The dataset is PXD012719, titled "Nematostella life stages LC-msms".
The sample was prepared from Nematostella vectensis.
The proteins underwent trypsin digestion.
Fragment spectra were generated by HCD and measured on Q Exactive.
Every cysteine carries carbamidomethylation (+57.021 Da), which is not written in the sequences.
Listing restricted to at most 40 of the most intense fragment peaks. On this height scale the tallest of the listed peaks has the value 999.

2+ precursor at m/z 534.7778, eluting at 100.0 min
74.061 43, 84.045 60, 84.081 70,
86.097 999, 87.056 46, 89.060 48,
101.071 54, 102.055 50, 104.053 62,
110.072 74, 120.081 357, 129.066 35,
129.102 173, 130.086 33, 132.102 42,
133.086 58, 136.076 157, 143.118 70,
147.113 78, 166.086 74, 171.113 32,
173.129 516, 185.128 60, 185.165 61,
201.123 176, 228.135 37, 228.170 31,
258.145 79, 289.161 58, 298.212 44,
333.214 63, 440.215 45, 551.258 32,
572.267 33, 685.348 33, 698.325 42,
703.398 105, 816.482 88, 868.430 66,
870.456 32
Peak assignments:
- 86.097: imm L/I
- 173.129: a2
- 120.081: imm F
- 201.123: b2
- 258.145: b3
- 143.118: int. LG-CO
- 868.430: y7
- 289.161: y2
- 87.056: imm N
- 698.325: y5
- 551.258: y4
- 171.113: int. LG
Peptide call: SLGLFFDNR
Chance of being right: 0.99
Runners-up: nothing close
Modified residues: none | Theoretical neutral mass: 1067.5400 Da | Species: Nematostella vectensis | Residues whose order the peaks leave open: S1-L2, F6-D7, N8-R9